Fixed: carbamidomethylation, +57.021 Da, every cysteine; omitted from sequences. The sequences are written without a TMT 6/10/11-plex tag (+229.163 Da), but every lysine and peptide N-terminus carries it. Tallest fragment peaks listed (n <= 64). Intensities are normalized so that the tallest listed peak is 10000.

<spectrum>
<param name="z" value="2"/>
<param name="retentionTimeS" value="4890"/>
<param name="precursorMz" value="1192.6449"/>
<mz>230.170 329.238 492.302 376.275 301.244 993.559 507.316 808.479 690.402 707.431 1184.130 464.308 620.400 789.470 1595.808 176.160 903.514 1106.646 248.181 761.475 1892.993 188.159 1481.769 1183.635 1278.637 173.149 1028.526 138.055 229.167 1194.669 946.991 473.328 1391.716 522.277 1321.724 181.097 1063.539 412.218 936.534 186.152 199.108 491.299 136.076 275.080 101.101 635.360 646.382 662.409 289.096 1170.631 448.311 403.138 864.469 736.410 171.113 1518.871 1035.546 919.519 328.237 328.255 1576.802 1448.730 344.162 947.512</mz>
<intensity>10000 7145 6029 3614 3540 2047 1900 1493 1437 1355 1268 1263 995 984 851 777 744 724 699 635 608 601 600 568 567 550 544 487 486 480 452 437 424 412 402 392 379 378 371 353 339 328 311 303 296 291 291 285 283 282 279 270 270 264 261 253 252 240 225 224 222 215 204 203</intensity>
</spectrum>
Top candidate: VYPTVNCQSLGQTSLMK
P(correct): 0.99
Modified residues: only the fixed ones; Chemical formula: C98[13C]8H176N24[15N]2O31S2; Calculated mass: 2383.2645 Da; Share of listed intensity explained: 85%; Bonds covered: 14 of 16; From protein: Thiol proteinase inhibitor (KNG1, A0A140T8C8); Location: 356-372; Species: Bos taurus; Observed mass: 2383.275 Da; Order not fixed by the main ion series: P3-T4, Q8-S9
Fragment matches: 376.28 (y1); 507.32 (y2); 620.40 (y3); 707.43 (y4); 808.48 (y5); 936.53 (y6); 993.56 (y7); 1106.65 (y8); 1321.72 (y10); 1481.77 (y11); 1595.81 (y12); 946.99 (y15++); 1028.53 (y16++); 329.24 (b1); 492.30 (b2); 690.40 (b4); 789.47 (b5); 903.51 (b6); 1063.54 (b7); 1278.64 (b9); 1391.72 (b10); 1448.73 (b11); 1576.80 (b12); 919.52 (y6-NH3); 301.24 (a1); 464.31 (a2); 662.41 (a4); 761.48 (a5); 1035.55 (a7); 1183.64 (precursor-H2O++); 1184.13 (precursor-NH3++); 171.11 (internal LG); 181.10 (internal PT-H2O); 199.11 (internal PT); 275.08 (internal NC); 289.10 (internal CQ); 403.14 (internal NCQ); 412.22 (internal PTVN); 136.08 (Y immonium); 230.17 (intact tag)

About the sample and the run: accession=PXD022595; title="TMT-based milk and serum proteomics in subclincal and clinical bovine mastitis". The sample analysed here came from Bos taurus. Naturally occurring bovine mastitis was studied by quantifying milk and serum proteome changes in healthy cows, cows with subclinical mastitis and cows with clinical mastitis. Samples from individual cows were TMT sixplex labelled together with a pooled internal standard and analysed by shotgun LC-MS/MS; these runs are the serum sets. Recorded for this sample: material: serum. Peptides were produced with trypsin as the protease. MS instrument: Q Exactive.